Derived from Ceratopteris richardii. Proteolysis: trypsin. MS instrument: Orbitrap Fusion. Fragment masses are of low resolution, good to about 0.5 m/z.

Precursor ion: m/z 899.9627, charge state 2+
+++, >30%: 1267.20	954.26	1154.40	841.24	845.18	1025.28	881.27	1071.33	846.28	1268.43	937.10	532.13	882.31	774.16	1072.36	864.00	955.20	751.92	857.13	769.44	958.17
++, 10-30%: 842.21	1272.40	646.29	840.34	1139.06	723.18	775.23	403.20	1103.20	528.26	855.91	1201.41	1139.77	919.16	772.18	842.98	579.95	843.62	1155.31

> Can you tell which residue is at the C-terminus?
It is lysine (K).

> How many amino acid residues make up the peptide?
Number of residues: 16.

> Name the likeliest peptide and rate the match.
(ac)-TAQNAAELIAELEQQK [secure]

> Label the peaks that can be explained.
403.20 y3+ | 528.26 b5+ | 532.13 y4+ | 774.16 y6+ | 775.23 y6+ iso1 | 841.24 b8+ | 842.21 b8+ iso1 | 845.18 y7+ | 954.26 b9+ | 955.20 b9+ iso1 | 958.17 y8+ | 1025.28 b10+ | 1071.33 y9+ | 1072.36 y9+ iso1 | 1154.40 b11+ | 1155.31 b11+ iso1

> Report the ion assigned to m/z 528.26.
At m/z 528.26: b5+, corresponding to the first 5 residues (TAQNA), charge 1+.